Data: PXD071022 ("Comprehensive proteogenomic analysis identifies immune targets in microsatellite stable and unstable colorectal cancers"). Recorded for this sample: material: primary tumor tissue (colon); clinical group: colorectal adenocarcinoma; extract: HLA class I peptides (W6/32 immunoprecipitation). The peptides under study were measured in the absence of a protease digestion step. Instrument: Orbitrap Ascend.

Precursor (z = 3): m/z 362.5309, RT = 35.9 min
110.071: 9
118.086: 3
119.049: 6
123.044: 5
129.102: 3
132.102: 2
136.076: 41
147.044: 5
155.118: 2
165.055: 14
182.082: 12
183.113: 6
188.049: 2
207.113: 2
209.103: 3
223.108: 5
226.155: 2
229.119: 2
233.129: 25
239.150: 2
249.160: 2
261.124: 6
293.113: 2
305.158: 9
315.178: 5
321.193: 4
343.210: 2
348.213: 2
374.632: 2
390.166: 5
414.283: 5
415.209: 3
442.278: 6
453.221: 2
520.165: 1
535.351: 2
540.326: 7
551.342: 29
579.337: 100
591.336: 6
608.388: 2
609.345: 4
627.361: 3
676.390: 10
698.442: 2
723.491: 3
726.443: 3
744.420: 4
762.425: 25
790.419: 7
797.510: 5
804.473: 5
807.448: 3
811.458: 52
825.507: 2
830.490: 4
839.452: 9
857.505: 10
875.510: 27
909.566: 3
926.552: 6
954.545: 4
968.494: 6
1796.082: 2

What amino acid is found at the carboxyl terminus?
It is valine (V).

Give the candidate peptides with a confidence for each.
VRSVHPYEV
Reliability: 99%

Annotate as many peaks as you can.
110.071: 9 [imm. H]
118.086: 3 [y(1)]
119.049: 6 [unassigned]
123.044: 5 [unassigned]
129.102: 3 [unassigned]
132.102: 2 [unassigned]
136.076: 41 [imm. Y]
147.044: 5 [unassigned]
155.118: 2 [unassigned]
165.055: 14 [unassigned]
182.082: 12 [unassigned]
183.113: 6 [unassigned]
188.049: 2 [unassigned]
207.113: 2 [unassigned]
209.103: 3 [unassigned]
223.108: 5 [unassigned]
226.155: 2 [unassigned]
229.119: 2 [y(2)-18]
233.129: 25 [unassigned]
239.150: 2 [b(2)-17]
249.160: 2 [unassigned]
261.124: 6 [unassigned]
293.113: 2 [unassigned]
305.158: 9 [unassigned]
315.178: 5 [unassigned]
321.193: 4 [unassigned]
343.210: 2 [b(3)]
348.213: 2 [unassigned]
374.632: 2 [unassigned]
390.166: 5 [int(PYE)]
414.283: 5 [a(4)]
415.209: 3 [unassigned]
442.278: 6 [b(4)]
453.221: 2 [unassigned]
520.165: 1 [unassigned]
535.351: 2 [unassigned]
540.326: 7 [unassigned]
551.342: 29 [a(5)]
579.337: 100 [b(5)]
591.336: 6 [unassigned]
608.388: 2 [unassigned]
609.345: 4 [unassigned]
627.361: 3 [unassigned]
676.390: 10 [b(6)]
698.442: 2 [unassigned]
723.491: 3 [unassigned]
726.443: 3 [unassigned]
744.420: 4 [unassigned]
762.425: 25 [unassigned]
790.419: 7 [unassigned]
797.510: 5 [unassigned]
804.473: 5 [unassigned]
807.448: 3 [unassigned]
811.458: 52 [a(7)]
825.507: 2 [unassigned]
830.490: 4 [unassigned]
839.452: 9 [b(7)]
857.505: 10 [unassigned]
875.510: 27 [unassigned]
909.566: 3 [unassigned]
926.552: 6 [unassigned]
954.545: 4 [unassigned]
968.494: 6 [b(8)]
1796.082: 2 [unassigned]